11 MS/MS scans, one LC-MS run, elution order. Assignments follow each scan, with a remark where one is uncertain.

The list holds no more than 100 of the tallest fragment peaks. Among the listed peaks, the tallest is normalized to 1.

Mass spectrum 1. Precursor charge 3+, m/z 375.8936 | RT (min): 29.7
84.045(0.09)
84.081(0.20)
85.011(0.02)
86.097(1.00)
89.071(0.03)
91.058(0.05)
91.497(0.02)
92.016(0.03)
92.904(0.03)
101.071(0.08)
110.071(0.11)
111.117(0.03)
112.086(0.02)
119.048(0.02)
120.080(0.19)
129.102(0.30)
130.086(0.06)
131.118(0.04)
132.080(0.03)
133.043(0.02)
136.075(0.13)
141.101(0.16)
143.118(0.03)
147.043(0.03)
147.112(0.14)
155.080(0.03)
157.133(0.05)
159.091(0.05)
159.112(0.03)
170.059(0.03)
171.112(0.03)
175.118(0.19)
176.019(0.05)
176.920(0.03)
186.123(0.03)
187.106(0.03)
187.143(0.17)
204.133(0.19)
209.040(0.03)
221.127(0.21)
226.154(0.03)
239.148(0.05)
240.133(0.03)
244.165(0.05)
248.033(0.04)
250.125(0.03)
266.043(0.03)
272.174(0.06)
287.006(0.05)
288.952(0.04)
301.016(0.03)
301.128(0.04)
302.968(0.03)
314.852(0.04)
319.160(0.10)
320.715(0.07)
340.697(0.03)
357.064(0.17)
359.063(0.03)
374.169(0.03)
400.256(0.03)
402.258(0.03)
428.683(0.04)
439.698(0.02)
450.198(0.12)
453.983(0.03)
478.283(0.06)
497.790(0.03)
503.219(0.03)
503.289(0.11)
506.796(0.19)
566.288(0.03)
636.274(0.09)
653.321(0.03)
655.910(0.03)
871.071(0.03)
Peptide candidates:
1. IGSVEVRPLR, high, 90%
Peak assignments: 175.118: y1 | 320.715: y5^2+ | 478.283: y8^2+ | 506.796: y9^2+ | 171.112: b2 | 497.790: y9-H2O^2+ | 240.133: b3-H2O | 143.118: a2 | 84.045: imm E-H2O | 86.097: imm L/I | 112.086: imm R-NH3

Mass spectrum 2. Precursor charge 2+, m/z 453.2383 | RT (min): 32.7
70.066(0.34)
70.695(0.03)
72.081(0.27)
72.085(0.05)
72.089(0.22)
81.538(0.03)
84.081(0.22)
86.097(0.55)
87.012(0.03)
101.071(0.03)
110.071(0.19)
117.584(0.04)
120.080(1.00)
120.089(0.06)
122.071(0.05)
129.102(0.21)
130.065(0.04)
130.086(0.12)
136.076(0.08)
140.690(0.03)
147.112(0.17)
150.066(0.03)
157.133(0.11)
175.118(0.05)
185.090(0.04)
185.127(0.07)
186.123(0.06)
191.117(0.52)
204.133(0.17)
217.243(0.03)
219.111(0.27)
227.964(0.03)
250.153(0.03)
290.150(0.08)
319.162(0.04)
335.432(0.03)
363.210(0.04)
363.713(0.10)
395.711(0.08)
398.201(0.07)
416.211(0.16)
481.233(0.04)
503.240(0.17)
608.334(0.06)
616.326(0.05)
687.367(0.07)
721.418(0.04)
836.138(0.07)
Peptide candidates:
1. AFAISPDGK, very high, 99%
Peak assignments: 147.112: y1 | 204.133: y2 | 319.162: y3 | 416.211: y4 | 503.240: y5 | 616.326: y6 | 687.367: y7 | 219.111: b2 | 290.150: b3 | 129.102: y1-H2O | 130.086: y1-NH3 | 186.123: y2-H2O | 398.201: y4-H2O | 191.117: a2 | 157.133: AI-CO internal | 185.090: SP internal | 185.127: AI internal | 70.066: imm P | 84.081: imm K-NH3 | 86.097: imm L/I | 120.080: imm F

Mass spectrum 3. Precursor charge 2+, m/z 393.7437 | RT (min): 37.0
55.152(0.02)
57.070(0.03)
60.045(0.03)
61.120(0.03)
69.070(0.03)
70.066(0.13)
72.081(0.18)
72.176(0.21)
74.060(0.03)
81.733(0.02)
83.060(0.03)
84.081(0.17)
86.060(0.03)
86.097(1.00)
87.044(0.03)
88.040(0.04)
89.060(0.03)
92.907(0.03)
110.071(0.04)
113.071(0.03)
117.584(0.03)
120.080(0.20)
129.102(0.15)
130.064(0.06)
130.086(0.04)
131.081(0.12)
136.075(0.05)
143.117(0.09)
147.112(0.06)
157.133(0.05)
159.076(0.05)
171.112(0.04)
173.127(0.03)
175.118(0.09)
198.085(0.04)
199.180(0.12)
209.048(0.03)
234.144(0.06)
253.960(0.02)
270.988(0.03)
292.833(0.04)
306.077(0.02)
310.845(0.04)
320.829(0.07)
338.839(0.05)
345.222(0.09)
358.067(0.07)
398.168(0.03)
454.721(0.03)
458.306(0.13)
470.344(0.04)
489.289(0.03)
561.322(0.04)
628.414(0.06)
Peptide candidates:
1. ASGILGIR, low, 60%
Peak assignments: 175.118: y1 | 345.222: y3 | 458.306: y4 | 628.414: y6 | 159.076: b2 | 198.085: b3-H2O | 131.081: a2 | 60.045: imm S | 86.097: imm L/I

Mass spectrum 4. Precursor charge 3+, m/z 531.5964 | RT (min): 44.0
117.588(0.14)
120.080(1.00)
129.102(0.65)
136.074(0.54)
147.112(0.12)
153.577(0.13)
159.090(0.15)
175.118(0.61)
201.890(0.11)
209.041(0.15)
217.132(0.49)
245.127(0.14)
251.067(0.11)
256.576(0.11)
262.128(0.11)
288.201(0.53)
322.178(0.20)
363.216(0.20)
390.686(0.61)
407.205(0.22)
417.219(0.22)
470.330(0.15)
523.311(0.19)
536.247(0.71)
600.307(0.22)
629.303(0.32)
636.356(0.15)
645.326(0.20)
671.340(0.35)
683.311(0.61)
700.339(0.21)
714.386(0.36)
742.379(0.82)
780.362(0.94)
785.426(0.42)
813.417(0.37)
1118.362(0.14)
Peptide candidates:
1. LGGRTDAAAPFEMTR, very high, 99%
Peak assignments: 175.118: y1 | 407.205: y3 | 536.247: y4 | 683.311: y5 | 780.362: y6 | 390.686: y6^2+ | 600.307: b6 | 671.340: b7 | 742.379: b8 | 813.417: b9 | 714.386: a8 | 785.426: a9 | 217.132: PF-CO internal | 245.127: PF internal | 120.080: imm F

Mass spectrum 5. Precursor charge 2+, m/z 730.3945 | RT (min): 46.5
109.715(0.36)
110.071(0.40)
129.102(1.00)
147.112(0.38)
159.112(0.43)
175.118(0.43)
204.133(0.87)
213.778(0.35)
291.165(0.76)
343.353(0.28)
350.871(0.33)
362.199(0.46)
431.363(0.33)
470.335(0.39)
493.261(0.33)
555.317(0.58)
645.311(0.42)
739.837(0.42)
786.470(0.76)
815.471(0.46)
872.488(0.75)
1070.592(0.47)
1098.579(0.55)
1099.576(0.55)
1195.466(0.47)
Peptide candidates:
1. GRVIEIFGPEASGK, very high, 99%
Peak assignments: 147.112: y1 | 204.133: y2 | 291.165: y3 | 362.199: y4 | 645.311: y7 | 555.317: b5 | 815.471: b7 | 872.488: b8 | 1098.579: b10 | 129.102: y1-H2O | 1070.592: a10 | 1099.576: b10 isotope

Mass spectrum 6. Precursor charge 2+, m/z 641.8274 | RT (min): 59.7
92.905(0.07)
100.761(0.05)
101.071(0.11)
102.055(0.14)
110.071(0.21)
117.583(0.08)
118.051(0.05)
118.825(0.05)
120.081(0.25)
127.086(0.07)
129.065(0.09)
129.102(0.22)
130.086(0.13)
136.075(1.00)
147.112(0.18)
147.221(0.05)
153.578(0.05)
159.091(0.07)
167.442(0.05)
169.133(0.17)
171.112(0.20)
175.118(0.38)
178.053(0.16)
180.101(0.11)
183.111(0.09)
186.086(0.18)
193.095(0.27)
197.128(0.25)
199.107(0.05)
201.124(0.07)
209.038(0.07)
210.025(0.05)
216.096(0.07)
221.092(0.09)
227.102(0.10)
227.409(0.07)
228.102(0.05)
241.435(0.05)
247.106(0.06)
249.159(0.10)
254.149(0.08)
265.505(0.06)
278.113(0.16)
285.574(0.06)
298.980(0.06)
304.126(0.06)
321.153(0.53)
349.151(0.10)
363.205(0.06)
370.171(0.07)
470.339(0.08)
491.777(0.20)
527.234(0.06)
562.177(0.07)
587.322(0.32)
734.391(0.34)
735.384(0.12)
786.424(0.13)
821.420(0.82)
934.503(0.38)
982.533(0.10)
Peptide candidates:
1. AGGYLSFGNQLR, very high, 99%
Peak assignments: 175.118: y1 | 587.322: y5 | 734.391: y6 | 821.420: y7 | 934.503: y8 | 129.065: b2 | 186.086: b3 | 349.151: b4 | 101.071: a2 | 321.153: a4 | 183.111: LS-H2O internal | 193.095: GY-CO internal | 201.124: LS internal | 221.092: GY internal | 278.113: GGY internal | 120.081: imm F | 136.075: imm Y

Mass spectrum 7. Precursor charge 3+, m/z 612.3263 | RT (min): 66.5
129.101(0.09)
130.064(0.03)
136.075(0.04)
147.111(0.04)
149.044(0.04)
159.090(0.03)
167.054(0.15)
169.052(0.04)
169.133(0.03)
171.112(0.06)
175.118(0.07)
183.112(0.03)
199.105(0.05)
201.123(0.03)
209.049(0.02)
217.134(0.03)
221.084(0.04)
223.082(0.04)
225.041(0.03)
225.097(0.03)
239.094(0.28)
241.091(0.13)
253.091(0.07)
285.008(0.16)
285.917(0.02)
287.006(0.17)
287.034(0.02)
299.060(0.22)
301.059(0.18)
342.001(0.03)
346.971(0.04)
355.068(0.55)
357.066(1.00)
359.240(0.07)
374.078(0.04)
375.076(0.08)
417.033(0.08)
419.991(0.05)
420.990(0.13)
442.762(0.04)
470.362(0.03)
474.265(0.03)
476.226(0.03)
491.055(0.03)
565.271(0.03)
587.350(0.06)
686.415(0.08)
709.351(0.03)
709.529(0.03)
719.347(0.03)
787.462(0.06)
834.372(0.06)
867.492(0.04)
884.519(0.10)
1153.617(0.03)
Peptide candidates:
1. EVAGHAAESVPTVLDALR, high, 90%
Peak assignments: 175.118: y1 | 359.240: y3 | 474.265: y4 | 587.350: y5 | 686.415: y6 | 787.462: y7 | 884.519: y8 | 442.762: y8^2+ | 565.271: b6 | 476.226: b10^2+ | 867.492: y8-NH3 | 834.372: b9-H2O | 201.123: a2

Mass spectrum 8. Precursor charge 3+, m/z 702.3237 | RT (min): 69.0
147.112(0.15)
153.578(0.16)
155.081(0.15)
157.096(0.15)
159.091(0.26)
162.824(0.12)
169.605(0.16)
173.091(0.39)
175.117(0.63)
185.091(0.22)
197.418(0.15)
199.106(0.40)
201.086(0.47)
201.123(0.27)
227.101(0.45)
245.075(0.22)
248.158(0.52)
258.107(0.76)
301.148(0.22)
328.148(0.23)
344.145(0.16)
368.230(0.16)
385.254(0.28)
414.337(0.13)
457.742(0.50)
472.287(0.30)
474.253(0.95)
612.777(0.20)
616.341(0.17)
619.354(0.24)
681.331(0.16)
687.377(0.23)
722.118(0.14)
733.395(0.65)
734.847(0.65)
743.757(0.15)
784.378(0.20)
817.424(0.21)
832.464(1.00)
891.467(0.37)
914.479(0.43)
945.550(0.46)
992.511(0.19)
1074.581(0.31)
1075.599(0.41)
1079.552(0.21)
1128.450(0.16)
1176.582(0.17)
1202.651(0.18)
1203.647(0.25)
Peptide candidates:
1. GWKQWMDDGSPELTPETK, high, 90%
Peak assignments: 147.112: y1 | 248.158: y2 | 474.253: y4 | 817.424: y7 | 914.479: y8 | 457.742: y8^2+ | 159.091: imm W
Likely also present: AEGAEIVNFSPLR (2+, m/z 701.87): 175.117: y1 | 201.086: b2 | 258.107: b3 | 385.254: y3 | 472.287: y4 | 619.354: y5 | 733.395: y6 | 784.378: b8 | 832.464: y7 | 945.550: y8 | 1074.581: y9 | 1202.651: y11

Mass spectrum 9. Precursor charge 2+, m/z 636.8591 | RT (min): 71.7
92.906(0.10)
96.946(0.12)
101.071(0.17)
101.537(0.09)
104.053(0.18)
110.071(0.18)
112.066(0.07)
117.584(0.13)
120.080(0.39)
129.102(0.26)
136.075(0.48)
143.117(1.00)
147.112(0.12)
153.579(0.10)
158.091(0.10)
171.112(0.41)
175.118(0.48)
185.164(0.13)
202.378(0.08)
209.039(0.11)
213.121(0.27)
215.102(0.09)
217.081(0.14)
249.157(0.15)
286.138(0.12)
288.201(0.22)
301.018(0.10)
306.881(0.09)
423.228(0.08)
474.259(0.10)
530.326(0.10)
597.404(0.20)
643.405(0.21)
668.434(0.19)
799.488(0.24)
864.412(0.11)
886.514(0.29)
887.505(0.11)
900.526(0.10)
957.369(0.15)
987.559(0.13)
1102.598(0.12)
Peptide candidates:
1. GIDTSGVILELR, very high, 99%
Peak assignments: 175.118: y1 | 288.201: y2 | 530.326: y4 | 643.405: y5 | 1102.598: y10 | 171.112: b2 | 286.138: b3 | 158.091: y1-NH3 | 143.117: a2

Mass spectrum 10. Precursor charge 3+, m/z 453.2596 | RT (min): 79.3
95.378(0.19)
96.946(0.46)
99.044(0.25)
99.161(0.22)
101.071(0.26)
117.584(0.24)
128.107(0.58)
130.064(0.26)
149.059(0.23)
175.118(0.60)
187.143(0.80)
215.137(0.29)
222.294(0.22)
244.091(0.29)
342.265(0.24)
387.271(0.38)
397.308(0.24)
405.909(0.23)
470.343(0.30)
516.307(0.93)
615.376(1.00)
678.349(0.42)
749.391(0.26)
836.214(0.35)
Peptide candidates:
1. TLTAQDIVEVIR, high, 90%
Peak assignments: 175.118: y1 | 387.271: y3 | 516.307: y4 | 615.376: y5 | 215.137: b2 | 187.143: a2 | 244.091: QD internal | 101.071: imm Q

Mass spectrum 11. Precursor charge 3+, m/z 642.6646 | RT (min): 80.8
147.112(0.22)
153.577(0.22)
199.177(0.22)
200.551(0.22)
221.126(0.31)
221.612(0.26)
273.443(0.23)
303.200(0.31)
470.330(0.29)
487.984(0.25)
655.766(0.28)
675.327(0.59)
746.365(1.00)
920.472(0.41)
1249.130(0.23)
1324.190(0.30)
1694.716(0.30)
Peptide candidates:
1. TFKVDTLDFLAGDEAGVK, high, 90%
Peak assignments: 147.112: y1 | 303.200: y3 | 675.327: y7 | 746.365: y8 | 920.472: b8 | 221.126: a2

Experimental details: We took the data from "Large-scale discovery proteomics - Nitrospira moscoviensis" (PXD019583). Sampled organism(s): Nitrospira moscoviensis. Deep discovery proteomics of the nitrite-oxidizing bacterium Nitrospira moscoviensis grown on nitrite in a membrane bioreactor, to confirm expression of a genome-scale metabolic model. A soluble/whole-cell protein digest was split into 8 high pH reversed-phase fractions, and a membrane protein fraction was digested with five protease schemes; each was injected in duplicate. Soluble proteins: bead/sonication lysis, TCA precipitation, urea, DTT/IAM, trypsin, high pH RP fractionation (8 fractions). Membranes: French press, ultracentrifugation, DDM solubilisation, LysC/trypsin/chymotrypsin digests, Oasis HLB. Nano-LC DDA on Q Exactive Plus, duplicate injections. Recorded for this sample: run type: fraction series; strain: M-1; genome: NZ_CP011801.1; material: cells; medium: NOB mineral salts medium with nitrite; setting: membrane bioreactor, steady state; extract: soluble protein fraction, high pH reversed-phase fractionated; fraction: high pH fraction 5. Cleaved with trypsin.